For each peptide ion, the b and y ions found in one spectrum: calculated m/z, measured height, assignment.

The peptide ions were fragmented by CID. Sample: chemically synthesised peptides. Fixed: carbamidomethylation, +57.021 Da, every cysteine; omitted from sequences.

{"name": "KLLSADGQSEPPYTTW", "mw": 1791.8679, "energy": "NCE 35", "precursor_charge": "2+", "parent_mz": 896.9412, "mz": [1487.738,1438.612,1386.690,1351.580,1280.543,1165.516,1126.574,1029.521,980.436,813.446,794.896,764.361,744.372,693.849,685.388,667.309,628.366,570.256,513.340,442.302,407.193,355.270,306.145], "intensity": [8,3,13,2,5,3,4,98,3,4,16,100,9,2,2,4,5,1,5,1,2,2,3], "ann": ["b14","y13","b13","y12","y11","y10","b11","b10","y8","b8","b15^2+","y6","b14^2+","b13^2+","b7","y5","b6","y4","b5","b4","y3","b3","y2"]}

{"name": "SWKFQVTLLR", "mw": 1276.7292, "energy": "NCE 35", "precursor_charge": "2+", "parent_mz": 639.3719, "mz": [1103.625,1004.625,990.541,877.457,876.530,776.409,729.462,677.341,601.403,595.856,552.316,549.282,502.335,402.214,401.287,288.203,274.119], "intensity": [4,19,3,49,100,16,43,5,19,6,1,20,74,7,6,3,10], "ann": ["b9","y8","b8","b7","y7","b6","y6","b5","y5","y9^2+","b9^2+","b4","y4","b3","y3","y2","b2"]}

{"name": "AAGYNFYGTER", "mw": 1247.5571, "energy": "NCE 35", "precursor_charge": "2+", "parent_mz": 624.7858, "mz": [1106.490,1074.453,1049.469,945.410,886.405,844.362,787.341,772.362,589.267,553.749,525.238,477.209,462.231,443.706,405.209,363.166,304.162,200.103], "intensity": [26,3,8,3,100,2,11,64,19,23,7,13,74,12,11,11,9,3], "ann": ["y9","b10","y8","b9","y7","b8","b7","y6","y10^2+","y9^2+","y8^2+","b5","y4","y7^2+","y3","b4","y2","b3"]}

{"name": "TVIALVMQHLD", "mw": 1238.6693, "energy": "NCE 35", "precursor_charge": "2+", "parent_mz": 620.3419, "mz": [1106.639,1039.560,993.555,926.476,856.496,855.439,742.355,728.438,643.287,597.397,569.818,553.823,520.284,512.246,498.329,497.281,385.245,384.188,314.207,247.129,201.123], "intensity": [2,29,42,27,23,28,55,17,68,37,3,8,23,26,20,100,18,22,10,7,7], "ann": ["b10","y9","b9","y8","b8","y7","y6","b7","y5","b6","y10^2+","b10^2+","y9^2+","y4","b5","b9^2+","b4","y3","b3","y2","b2"]}

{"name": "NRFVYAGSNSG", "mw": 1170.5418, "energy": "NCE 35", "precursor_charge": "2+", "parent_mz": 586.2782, "mz": [1009.485,901.405,895.442,808.410,754.337,751.389,680.352,655.268,548.762,529.257,517.288,505.246,492.205,448.225,421.168,418.220,404.709,364.146,277.114,271.151], "intensity": [10,6,14,11,5,34,33,48,100,25,60,14,31,5,14,6,14,4,5,6], "ann": ["b9","y9","b8","b7","y8","b6","b5","y7","b10^2+","y10^2+","b4","b9^2+","y6","b8^2+","y5","b3","b7^2+","y4","y3","b2"]}

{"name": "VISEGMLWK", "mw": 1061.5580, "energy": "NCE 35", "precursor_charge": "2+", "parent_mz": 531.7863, "mz": [963.497,916.460,850.413,763.381,730.380,634.338,577.317,486.256,482.252,446.276,429.234,425.710,333.192,300.192,213.160], "intensity": [2,3,100,4,2,7,1,1,2,2,2,3,3,2,18], "ann": ["y8","b8","y7","y6","b7","y5","y4","b5","y8^2+","y3","b4","y7^2+","y2","b3","b2"]}

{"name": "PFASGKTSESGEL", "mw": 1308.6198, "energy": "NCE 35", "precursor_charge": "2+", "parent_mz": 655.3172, "mz": [1212.574,1178.532,1065.506,1049.490,994.469,992.468,907.437,905.436,850.415,776.394,722.320,689.362,621.273,606.791,589.770,588.314,534.241,533.257,525.249,497.738,496.738,460.219,453.222,405.198,403.198,316.166,245.128], "intensity": [6,4,60,8,26,9,19,17,4,8,4,4,4,4,100,11,2,2,4,4,4,2,2,4,8,13,17], "ann": ["y12","b12","y11","b11","y10","b10","y9","b9","y8","b8","y7","b7","y6","y12^2+","b12^2+","b6","y5","y11^2+","b11^2+","y10^2+","b10^2+","b5","b9^2+","y4","b4","b3","b2"]}

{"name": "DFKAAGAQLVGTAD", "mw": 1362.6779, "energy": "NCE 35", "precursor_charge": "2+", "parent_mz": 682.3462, "mz": [1159.611,1101.590,1058.563,1001.541,973.495,902.473,831.421,789.389,774.399,703.362,661.330,624.833,615.828,590.293,580.309,575.304,551.299,533.272,529.785,501.274,462.235,451.740,391.198,363.151,306.130,205.082], "intensity": [11,4,10,100,18,42,23,22,7,33,31,6,68,8,15,23,9,34,4,4,29,9,5,25,3,4], "ann": ["b12","y12","b11","b10","y11","b9","y9","b8","y8","y7","b7","y13^2+","b13^2+","b6","b12^2+","y6","y12^2+","b5","b11^2+","b10^2+","b4","b9^2+","b3","y4","y3","y2"]}

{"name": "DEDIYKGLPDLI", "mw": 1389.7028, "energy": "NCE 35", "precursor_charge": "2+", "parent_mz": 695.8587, "mz": [1259.615,1146.641,1031.614,934.452,918.529,821.368,764.346,755.466,636.251,630.311,627.371,573.769,570.350,473.188,457.266,360.104,245.077], "intensity": [5,16,4,100,28,2,4,6,9,62,6,6,2,9,66,12,6], "ann": ["b11","y10","y9","b8","y8","b7","b6","y7","b5","b11^2+","y6","b10^2+","y5","b4","y4","b3","b2"]}

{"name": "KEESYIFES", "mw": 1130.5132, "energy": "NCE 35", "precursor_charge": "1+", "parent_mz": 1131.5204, "mz": [1026.478,1003.425,897.435,874.383,750.367,637.283,474.219,387.187], "intensity": [100,1,54,1,63,15,3,4], "ann": ["b8","y8","b7","y7","b6","b5","b4","b3"]}

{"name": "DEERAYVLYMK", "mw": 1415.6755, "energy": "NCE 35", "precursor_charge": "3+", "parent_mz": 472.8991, "mz": [976.473,887.470,863.389,816.432,764.321,653.369,651.332,635.792,601.258,586.810,570.272,554.301,530.221,522.289,488.740,444.238,441.217,432.198,408.720,382.664,374.119,327.188,301.132,278.153,265.614,245.077,147.113], "intensity": [1,1,18,6,28,57,4,3,16,100,6,95,4,9,15,6,49,36,18,33,13,17,5,22,3,20,2], "ann": ["b8","y7","b7","y6","b6","y5","y10^2+","b10^2+","b5","y9^2+","b9^2+","y4","b4","y8^2+","b8^2+","y7^2+","y3","b7^2+","y6^2+","b6^2+","b3","y5^2+","b5^2+","y2","b4^2+","b2","y1"]}